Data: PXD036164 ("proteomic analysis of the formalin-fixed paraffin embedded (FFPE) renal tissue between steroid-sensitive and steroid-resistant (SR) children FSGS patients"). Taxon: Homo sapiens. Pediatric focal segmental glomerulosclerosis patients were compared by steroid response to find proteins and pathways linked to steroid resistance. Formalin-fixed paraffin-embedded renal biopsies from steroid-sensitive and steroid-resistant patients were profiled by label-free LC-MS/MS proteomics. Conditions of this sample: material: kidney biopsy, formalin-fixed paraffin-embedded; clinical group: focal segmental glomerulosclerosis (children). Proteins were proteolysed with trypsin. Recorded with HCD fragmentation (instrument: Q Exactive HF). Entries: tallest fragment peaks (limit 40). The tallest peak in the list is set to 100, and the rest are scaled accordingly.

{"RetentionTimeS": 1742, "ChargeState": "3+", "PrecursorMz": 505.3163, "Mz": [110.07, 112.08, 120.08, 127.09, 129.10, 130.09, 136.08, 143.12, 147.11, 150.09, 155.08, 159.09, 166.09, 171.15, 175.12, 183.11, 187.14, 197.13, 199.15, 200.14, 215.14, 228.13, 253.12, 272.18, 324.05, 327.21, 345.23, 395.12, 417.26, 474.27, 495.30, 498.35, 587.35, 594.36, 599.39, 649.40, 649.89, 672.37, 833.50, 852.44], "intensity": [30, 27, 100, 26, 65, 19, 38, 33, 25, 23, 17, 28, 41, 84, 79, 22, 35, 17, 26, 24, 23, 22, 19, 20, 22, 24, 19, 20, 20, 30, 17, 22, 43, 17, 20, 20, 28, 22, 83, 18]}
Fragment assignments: 110.07 is immonium H; 171.15 is a(2)+; 175.12 is y(1)+; 199.15 is b(2)+; 327.21 is b(3)+; 417.26 is y(7)++; 495.30 is y(8)++; 498.35 is y(4)+; 594.36 is y(10)++; 599.39 is y(5)+; 649.40 is y(11)-H2O++; 649.89 is y(11)-NH3++; 833.50 is y(7)+
Proposed peptides:
* VVQVVK(fo)PHTPLIR	90%
Mods: formylation on K6 | Mass error: +8.6 ppm | Share of listed intensity explained: 37% | Organism: Homo sapiens | Observed mass: 1512.927 Da